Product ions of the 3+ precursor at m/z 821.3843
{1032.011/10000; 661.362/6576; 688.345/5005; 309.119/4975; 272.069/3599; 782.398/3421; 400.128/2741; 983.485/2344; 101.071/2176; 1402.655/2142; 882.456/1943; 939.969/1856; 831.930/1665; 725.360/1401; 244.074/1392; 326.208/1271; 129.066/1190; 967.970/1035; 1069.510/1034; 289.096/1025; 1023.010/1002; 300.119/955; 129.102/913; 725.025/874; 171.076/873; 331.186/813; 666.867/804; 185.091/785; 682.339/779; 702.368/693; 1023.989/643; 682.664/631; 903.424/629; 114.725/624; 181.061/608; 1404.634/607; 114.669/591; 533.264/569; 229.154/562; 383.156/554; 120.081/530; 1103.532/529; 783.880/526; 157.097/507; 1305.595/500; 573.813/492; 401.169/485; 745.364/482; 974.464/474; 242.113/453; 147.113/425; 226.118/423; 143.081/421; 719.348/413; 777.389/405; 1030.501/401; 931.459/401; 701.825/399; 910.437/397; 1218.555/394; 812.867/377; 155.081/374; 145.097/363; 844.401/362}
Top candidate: [Gln->pyro-Glu]-QC[Carbamidomethyl]QPSDTVC[Carbamidomethyl]ASVRITDPSSSRK, 99%
Modifications: cyclisation to pyroglutamate on the N-terminus, carbamidomethylation on C2 and carbamidomethylation on C9 | Theoretical neutral mass: 2461.1326 Da | Error: -0.6 ppm | Matched intensity: 63% | Backbone bonds with an ion: 11 of 21 | Protein: Lymphocyte antigen 6H (LY6H, O94772) | Order not fixed by the main ion series: Q1-C2, C9-A10, S11-V12, R13-D16, P17-R21
Matched peaks: {"y19²⁺": 1032.011, "y6": 661.362, "y19³⁺": 688.345, "b2": 272.069, "y14²⁺": 782.398, "b3": 400.128, "y18²⁺": 983.485, "immonium Q": 101.071, "y16²⁺": 882.456, "y17²⁺": 939.969, "y15²⁺": 831.930, "a2": 244.074, "internal C[Carbamidomethyl]Q": 289.096, "y19-H2O²⁺": 1023.010, "internal PSD": 300.119, "y1-H2O": 129.102, "y6²⁺": 331.186, "y12²⁺": 666.867, "internal PS": 185.091, "internal PS-CO": 157.097, "y10²⁺": 573.813, "internal PSDT": 401.169, "y1": 147.113, "internal QP": 226.118, "y17-NH3²⁺": 931.459}

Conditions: The sample originates from Homo sapiens. Sample conditions: material: brain; extract: sarkosyl-insoluble fraction; method: label-free LC-MS/MS, Q Exactive Plus. The digesting enzyme was trypsin. The experiment used HCD for fragmentation.